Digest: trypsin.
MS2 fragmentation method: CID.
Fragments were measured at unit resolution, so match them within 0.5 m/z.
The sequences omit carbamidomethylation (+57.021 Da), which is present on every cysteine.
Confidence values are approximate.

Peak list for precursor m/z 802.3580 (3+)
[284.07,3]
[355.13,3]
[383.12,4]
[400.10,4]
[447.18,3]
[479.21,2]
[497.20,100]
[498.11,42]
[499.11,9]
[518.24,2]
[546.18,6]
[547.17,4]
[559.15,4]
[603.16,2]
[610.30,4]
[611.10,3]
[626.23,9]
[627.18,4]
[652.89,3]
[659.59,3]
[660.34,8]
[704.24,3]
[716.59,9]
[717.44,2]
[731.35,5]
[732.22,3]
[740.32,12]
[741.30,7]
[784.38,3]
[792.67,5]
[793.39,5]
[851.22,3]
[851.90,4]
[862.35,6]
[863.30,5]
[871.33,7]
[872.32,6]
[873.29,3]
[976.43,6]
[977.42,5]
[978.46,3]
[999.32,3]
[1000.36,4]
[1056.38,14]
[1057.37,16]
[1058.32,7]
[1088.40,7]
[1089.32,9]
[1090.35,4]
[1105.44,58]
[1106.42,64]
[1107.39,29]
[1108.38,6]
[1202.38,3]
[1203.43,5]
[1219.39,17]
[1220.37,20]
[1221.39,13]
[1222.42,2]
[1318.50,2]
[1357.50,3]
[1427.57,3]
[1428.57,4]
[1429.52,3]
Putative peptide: SEEASSLPNGDVAGEAEGAAEGTEK
Assignment confidence: about even
Alternative assignments: none in contention
Precursor neutral mass: 2404.052 Da
Ions assigned:
[284.07,3] <n/a>
[355.13,3] <n/a>
[383.12,4] <n/a>
[400.10,4] <n/a>
[447.18,3] <n/a>
[479.21,2] <n/a>
[497.20,100] <n/a>
[498.11,42] <n/a>
[499.11,9] <n/a>
[518.24,2] <n/a>
[546.18,6] <n/a>
[547.17,4] <n/a>
[559.15,4] <n/a>
[603.16,2] <n/a>
[610.30,4] <y13^2+>
[611.10,3] <n/a>
[626.23,9] <n/a>
[627.18,4] <n/a>
[652.89,3] <n/a>
[659.59,3] <n/a>
[660.34,8] <n/a>
[704.24,3] <b7>
[716.59,9] <n/a>
[717.44,2] <n/a>
[731.35,5] <n/a>
[732.22,3] <n/a>
[740.32,12] <n/a>
[741.30,7] <n/a>
[784.38,3] <n/a>
[792.67,5] <n/a>
[793.39,5] <n/a>
[851.22,3] <n/a>
[851.90,4] <n/a>
[862.35,6] <n/a>
[863.30,5] <n/a>
[871.33,7] <n/a>
[872.32,6] <n/a>
[873.29,3] <n/a>
[976.43,6] <n/a>
[977.42,5] <n/a>
[978.46,3] <n/a>
[999.32,3] <n/a>
[1000.36,4] <n/a>
[1056.38,14] <b23-18^2+>
[1057.37,16] <n/a>
[1058.32,7] <n/a>
[1088.40,7] <n/a>
[1089.32,9] <n/a>
[1090.35,4] <n/a>
[1105.44,58] <n/a>
[1106.42,64] <n/a>
[1107.39,29] <n/a>
[1108.38,6] <n/a>
[1202.38,3] <n/a>
[1203.43,5] <n/a>
[1219.39,17] <y13>
[1220.37,20] <n/a>
[1221.39,13] <n/a>
[1222.42,2] <n/a>
[1318.50,2] <y14>
[1357.50,3] <n/a>
[1427.57,3] <n/a>
[1428.57,4] <n/a>
[1429.52,3] <n/a>